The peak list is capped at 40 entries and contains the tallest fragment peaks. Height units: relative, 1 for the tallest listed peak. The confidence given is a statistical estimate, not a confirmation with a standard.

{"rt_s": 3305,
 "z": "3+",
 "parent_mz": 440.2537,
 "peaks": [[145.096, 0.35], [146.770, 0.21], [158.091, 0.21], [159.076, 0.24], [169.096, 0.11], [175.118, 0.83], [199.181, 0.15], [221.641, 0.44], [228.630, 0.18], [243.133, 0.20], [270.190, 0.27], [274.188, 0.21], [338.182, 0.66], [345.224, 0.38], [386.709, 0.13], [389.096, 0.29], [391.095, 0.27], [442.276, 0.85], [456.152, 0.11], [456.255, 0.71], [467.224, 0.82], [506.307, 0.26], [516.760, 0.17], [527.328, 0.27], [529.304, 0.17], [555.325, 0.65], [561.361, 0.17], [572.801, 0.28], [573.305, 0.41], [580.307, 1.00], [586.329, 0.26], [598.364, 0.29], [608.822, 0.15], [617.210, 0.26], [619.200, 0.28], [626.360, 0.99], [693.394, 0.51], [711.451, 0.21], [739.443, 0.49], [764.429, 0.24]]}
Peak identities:
y1-17 158.091
y1 175.118
b3^2 228.630
internal IE 243.133
b2 270.190
y2 338.182
b3 456.255
y3 467.224
a4 527.328
b4 555.325
y4 580.307
a5 598.364
b5 626.360
y5 693.394
a6 711.451
b6 739.443
y6 764.429
Match: RIE[Carbamidomethyl]VALIEYR
Estimated probability: 45%
Other possibilities: [Carbamidomethyl]-RIEVALIEYR [45%]
The peaks do not settle the modification site.
Observed mass: 1317.739 Da

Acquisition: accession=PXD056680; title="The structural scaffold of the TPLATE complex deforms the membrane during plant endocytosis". The biological material was derived from Arabidopsis thaliana. Purified TPLATE complex crosslinked with DSSO in solution, reduced, alkylated, Trypsin/LysC digested; nanoLC on 50 cm μPAC C18 column, Orbitrap Fusion Lumos data-dependent acquisition with stepped HCD. The peptides result from digestion with trypsin.